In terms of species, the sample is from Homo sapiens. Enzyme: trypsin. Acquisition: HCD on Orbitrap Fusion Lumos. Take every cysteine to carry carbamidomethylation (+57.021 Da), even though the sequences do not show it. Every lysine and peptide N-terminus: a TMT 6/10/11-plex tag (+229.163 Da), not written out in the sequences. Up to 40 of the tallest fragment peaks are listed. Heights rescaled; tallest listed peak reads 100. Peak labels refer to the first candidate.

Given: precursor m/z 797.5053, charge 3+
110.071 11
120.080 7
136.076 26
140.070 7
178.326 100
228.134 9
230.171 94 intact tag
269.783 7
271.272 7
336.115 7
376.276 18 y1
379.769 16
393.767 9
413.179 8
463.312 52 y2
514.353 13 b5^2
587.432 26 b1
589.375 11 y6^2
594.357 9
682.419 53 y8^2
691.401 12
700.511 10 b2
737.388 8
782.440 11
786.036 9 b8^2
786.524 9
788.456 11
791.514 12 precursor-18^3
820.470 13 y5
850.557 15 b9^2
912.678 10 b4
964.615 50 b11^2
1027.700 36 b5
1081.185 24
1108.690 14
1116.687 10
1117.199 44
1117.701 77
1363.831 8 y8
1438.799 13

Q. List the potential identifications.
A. KLIVDSVKELDSK
P(correct): 99%